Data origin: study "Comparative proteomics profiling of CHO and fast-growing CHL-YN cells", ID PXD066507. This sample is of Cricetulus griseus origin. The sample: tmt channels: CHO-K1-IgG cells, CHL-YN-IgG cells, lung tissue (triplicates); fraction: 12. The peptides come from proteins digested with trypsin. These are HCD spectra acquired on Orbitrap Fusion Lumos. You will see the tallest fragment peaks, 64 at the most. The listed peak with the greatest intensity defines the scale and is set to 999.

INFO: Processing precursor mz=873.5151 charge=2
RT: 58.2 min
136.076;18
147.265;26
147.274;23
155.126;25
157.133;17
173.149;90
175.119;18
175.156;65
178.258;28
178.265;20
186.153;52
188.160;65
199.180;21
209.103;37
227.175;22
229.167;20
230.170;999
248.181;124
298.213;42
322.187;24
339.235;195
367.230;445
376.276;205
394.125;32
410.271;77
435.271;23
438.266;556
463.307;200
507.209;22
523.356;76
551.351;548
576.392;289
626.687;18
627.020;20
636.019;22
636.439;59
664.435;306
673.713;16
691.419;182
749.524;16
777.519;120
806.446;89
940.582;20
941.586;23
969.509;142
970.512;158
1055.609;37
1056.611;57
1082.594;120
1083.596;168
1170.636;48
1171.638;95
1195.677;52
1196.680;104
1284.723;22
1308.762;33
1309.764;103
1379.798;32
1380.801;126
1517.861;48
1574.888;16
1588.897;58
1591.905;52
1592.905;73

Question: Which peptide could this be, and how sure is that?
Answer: (+229.16)-HALIIYDDLSK(+229.16)
Confidence: 99%
Runners-up: none found

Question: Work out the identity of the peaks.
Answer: 230.170 intact tag, 438.266 b2+, 551.351 b3+, 367.230 b1+, 664.435 b4+, 576.392 y3+, 376.276 y1+, 463.307 y2+, 339.235 a1+, 691.419 y4+, 970.512 y6+ iso1, 969.509 y6+, 1082.594 y7+, 777.519 b5+, 806.446 y5+, 410.271 a2+, 523.356 a3+, 636.439 a4+, 1195.677 y8+, 1170.636 b8+, 298.213 int. ALI, 1055.609 b7+, 1308.762 y9+, 394.125 int. YDD, 1379.798 y10+, 941.586 b6+ iso1, 227.175 int. LI, 507.209 int. IYDD, 199.180 int. LI-CO, 940.582 b6+, 136.076 imm Y, 749.524 a5+

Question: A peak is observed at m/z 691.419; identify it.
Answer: At m/z 691.419: y4+, corresponding to the last 4 residues (DLSK), charge 1+.

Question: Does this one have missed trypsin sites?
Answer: No missed cleavages.

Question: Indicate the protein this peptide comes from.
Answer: ATP synthase subunit alpha (Atp5f1a, A0A061ICE4), residues 306 to 316; number of other genes with the same peptide: 1.

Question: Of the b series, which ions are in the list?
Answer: b1, b2, b3, b4, b5, b6, b7 and b8.